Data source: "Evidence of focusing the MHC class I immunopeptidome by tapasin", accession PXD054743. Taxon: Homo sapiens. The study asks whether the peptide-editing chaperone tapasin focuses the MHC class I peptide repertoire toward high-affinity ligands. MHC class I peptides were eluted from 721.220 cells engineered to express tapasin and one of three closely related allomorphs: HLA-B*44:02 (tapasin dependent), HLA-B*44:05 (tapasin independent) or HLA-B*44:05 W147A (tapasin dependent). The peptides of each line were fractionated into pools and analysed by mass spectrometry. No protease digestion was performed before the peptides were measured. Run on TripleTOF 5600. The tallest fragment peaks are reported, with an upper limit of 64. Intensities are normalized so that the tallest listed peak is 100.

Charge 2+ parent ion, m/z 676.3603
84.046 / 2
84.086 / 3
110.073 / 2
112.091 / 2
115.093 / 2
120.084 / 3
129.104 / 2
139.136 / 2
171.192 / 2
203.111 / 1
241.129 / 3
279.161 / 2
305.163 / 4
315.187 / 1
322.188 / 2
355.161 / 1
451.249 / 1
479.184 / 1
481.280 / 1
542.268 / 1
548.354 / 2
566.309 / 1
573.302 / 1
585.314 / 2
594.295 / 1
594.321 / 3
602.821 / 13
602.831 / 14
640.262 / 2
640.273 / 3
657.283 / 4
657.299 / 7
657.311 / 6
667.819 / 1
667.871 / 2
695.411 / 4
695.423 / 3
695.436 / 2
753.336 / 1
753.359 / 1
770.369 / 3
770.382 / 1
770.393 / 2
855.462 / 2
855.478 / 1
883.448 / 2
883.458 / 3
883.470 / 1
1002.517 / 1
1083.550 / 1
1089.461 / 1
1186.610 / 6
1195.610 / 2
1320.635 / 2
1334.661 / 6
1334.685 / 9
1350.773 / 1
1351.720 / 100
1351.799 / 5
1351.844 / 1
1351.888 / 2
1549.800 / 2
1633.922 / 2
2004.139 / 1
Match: REQQDLLFRF, probability 90%
PTMs: none; Chemical formula: C61H94N18O17; Share of listed intensity explained: 51%; Backbone bonds with an ion: 7 of 9; Source protein: Sorting nexin-14 (SNX14, Q9Y5W7); Location: 341-350; Observed mass: 1350.706 Da; Residues the ladder does not order: E2-Q4
Assignments:
305.163,y2-NH3
322.188,y2
542.268,b4
585.314,b9-NH3(2+)
640.273,b5-NH3
657.299,b5
695.423,y5
753.359,b6-NH3
770.382,b6
855.462,a7
883.458,b7
1186.610,b9
1195.610,y9
1351.720,precursor